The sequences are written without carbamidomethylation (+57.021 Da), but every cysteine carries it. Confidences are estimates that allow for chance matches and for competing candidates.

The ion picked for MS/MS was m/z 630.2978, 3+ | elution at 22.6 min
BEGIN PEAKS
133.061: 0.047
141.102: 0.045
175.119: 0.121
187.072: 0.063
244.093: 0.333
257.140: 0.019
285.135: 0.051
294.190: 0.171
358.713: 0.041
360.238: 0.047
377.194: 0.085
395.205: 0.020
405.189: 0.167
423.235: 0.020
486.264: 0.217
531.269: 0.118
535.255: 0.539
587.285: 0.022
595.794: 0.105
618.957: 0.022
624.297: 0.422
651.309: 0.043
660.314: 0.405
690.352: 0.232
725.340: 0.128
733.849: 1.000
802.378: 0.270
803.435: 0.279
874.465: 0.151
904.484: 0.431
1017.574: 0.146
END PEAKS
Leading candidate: EGVHFEESEEEKRQR, secure
Modified residues: none; Formula: C78H121N25O30; Theoretical neutral mass: 1887.8711 Da; Precursor mass error: +0.2 ppm; Matched intensity: 64%; Bond coverage: 10 of 14; Measured neutral mass: 1887.872 Da; Order taken from the database: E1-G2, S8-E9, K12-Q14
Fragment matches:
m/z 175.119: y1
m/z 187.072: b2
m/z 257.140: internal-HF-CO
m/z 285.135: internal-HF
m/z 294.190: y4 2+
m/z 358.713: y5 2+
m/z 405.189: b4-H2O
m/z 423.235: y6 2+
m/z 531.269: y8 2+
m/z 535.255: y12 3+
m/z 587.285: y9-NH3 2+
m/z 595.794: y9 2+
m/z 624.297: p-H2O 3+
m/z 651.309: y10-H2O 2+
m/z 660.314: y10 2+
m/z 725.340: y11-NH3 2+
m/z 733.849: y11 2+
m/z 802.378: y12 2+

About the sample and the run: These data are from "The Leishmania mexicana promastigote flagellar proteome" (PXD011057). The origin of the sample is Leishmania mexicana MHOM/GT/2001/U1103. Conditions of this sample: run type: fraction series; time: promastigote stage; material: deflagellated cell bodies; extract: detergent-soluble (1% octylglucoside supernatant); fraction: gel slice 3. Cleaved with trypsin. Instrument used: Q Exactive.